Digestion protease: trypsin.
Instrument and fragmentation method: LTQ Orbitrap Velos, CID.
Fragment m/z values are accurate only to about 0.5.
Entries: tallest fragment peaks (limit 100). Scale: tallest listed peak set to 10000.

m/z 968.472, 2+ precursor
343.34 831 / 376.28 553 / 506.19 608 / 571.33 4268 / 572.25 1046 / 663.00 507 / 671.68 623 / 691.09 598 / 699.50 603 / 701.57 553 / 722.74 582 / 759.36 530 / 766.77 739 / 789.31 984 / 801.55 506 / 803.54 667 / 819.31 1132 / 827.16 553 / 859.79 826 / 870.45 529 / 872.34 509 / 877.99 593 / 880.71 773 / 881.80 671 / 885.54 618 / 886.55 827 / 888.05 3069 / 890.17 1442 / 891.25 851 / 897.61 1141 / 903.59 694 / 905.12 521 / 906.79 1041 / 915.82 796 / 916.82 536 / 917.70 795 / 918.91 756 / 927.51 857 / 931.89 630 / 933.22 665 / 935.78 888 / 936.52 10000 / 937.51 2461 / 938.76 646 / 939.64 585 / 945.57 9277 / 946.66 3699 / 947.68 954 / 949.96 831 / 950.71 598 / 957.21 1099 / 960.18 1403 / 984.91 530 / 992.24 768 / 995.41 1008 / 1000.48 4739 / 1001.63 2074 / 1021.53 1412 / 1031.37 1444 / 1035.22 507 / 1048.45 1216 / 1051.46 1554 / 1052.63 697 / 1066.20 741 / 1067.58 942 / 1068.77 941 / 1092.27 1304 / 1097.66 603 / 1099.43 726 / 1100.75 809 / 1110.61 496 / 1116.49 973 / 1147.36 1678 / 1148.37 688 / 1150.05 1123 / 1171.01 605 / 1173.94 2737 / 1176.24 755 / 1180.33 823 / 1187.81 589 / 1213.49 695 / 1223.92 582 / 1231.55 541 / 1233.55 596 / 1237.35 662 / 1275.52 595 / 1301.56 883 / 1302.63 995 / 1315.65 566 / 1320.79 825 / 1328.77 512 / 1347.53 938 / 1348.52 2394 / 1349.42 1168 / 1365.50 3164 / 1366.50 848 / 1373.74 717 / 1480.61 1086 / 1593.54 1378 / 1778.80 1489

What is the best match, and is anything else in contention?
[+229.1629]-ILDQGEDFPAS[+27.9949]EMAR
ID confidence: 85%
Could also be: none

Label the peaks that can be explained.
343.34 (b1), 506.19 (y4), 571.33 (b3), 572.25 (b3 13C), 699.50 (b4), 789.31 (y7), 885.54 (b6), 936.52 (y8), 937.51 (y8 13C), 1000.48 (b7), 1001.63 (b7 13C), 1051.46 (y9), 1052.63 (y9 13C), 1180.33 (y10), 1315.65 (b10), 1347.53 (y12-H2O), 1348.52 (y12-NH3), 1349.42 (y12-NH3 13C), 1365.50 (y12), 1366.50 (y12 13C), 1480.61 (y13), 1593.54 (y14)

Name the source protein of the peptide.
Endoplasmic reticulum resident protein 29 (Erp29, P57759), residues 211 to 225.

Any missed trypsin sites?
Zero.

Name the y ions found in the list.
y4, y7, y8, y9, y10, y12, y13 and y14.